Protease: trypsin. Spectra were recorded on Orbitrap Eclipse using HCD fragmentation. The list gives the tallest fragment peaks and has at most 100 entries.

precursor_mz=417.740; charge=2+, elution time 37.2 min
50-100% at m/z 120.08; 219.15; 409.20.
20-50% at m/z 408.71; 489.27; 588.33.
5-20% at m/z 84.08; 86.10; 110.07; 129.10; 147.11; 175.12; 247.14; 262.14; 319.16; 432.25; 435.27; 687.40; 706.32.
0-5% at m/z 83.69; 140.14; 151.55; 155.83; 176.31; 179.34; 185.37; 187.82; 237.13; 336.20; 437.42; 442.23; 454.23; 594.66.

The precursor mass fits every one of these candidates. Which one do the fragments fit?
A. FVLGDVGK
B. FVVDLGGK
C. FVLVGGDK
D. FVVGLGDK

Best fit: D

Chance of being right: 0.99
Fragment ions:
  120.08 immonium F
  219.15 a2
  588.33 y6
  489.27 y5
  319.16 y3
  247.14 b2
  84.08 immonium K-NH3
  432.25 y4
  86.10 immonium L/I
  147.11 y1
  129.10 y1-H2O
  687.40 y7
  262.14 y2